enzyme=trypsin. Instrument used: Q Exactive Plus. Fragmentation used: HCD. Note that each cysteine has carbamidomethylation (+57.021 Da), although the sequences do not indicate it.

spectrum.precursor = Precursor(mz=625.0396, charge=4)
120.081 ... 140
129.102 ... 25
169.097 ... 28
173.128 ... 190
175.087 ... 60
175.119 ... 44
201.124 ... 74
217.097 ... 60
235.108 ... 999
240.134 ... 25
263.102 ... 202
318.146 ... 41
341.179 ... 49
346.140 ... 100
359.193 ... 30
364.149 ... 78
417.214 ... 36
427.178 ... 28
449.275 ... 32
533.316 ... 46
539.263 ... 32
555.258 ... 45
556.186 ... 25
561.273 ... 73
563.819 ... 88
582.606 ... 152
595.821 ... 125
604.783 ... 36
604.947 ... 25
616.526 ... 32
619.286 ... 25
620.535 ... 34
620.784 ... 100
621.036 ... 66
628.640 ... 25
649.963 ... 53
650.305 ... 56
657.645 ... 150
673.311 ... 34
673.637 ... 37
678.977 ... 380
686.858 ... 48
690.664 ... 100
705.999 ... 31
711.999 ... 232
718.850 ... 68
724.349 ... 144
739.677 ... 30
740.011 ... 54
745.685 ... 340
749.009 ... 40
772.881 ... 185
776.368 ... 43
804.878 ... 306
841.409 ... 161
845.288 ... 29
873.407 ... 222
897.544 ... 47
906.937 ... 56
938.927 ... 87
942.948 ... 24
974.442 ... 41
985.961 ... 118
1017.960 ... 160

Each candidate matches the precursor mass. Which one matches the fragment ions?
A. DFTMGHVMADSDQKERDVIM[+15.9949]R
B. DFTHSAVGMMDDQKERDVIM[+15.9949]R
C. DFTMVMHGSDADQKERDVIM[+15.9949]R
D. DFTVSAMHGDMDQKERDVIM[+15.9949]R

Result: D, DFTVSAMHGDMDQKERDVIM[+15.9949]R. Matched b and y ions stand at 6 for A, 7 for B, 6 for C and 16 for D.

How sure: 95%
Labelled peaks:
175.119: y1
595.821: y9^2
718.850: y11^2
776.368: y12^2
804.878: y13^2
873.407: y14^2
582.606: y14^3
938.927: y15^2
974.442: y16^2
649.963: y16^3
1017.960: y17^2
678.977: y17^3
711.999: y18^3
745.685: y19^3
263.102: b2
364.149: b3
563.819: y9-64^2
686.858: y11-64^2
772.881: y13-64^2
841.409: y14-64^2
985.961: y17-64^2
346.140: b3-18
235.108: a2
620.535: precursor-18^4
620.784: precursor-17^4
173.128: internal TV-28
201.124: internal TV
359.193: internal TVSA
427.178: internal SAMH
120.081: F immonium
621.036: precursor-17^4 isotope